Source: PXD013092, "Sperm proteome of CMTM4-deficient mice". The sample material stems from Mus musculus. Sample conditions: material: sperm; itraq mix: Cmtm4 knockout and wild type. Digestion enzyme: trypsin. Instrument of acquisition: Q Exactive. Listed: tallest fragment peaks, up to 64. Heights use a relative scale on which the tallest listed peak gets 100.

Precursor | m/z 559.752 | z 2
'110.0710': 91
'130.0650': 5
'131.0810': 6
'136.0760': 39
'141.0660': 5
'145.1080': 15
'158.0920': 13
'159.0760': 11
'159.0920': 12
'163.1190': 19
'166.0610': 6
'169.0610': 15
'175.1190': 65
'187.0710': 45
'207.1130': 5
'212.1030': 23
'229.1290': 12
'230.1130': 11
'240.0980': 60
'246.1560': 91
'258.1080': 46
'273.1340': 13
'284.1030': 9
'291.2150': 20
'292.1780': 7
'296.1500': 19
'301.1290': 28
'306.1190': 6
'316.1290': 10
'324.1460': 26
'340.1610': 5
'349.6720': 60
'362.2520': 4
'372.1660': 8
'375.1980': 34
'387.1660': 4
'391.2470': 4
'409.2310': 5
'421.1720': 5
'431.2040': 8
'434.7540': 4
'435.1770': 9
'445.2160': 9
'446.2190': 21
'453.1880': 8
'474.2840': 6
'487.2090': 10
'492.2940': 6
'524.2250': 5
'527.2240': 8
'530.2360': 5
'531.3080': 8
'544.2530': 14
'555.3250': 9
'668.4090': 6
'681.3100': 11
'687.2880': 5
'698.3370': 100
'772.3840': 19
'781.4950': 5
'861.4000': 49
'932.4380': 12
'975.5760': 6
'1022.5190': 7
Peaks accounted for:
175.12	y1 +R
246.16	y2 +A
375.20	y3 +E
698.34	y5 +HW
349.67	y5(2+)
861.40	y6 +Y
431.20	y6(2+)
932.44	y7 +A
187.07	b2 +(+42.01)-GS
258.11	b3 +A
421.17	b4 +Y
158.09	y1-NH3
229.13	y2-NH3
544.25	y4-NH3
681.31	y5-NH3
169.06	b2-H2O
240.10	b3-H2O
159.08	a2
230.11	a3
273.13	internal YH-CO
296.15	internal HW-CO
301.13	internal YH
316.13	internal WE
324.15	internal HW
372.17	internal AYH
387.17	internal WEA
435.18	internal HWE-H2O
453.19	internal HWE
487.21	internal YHW
524.23	internal HWEA
110.07	imm(H)
136.08	imm(Y)
159.09	imm(W)
Ranking:
1. (+42.01)-GSAYHWEAR	99%
Chemical formula: C50H67N15O15 | Calculated mass: 1117.4941 Da | Bonds covered: 6 of 8 | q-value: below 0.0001 | Protein's organism: Mus musculus | Residues whose order the peaks leave open: G1-S2, H5-W6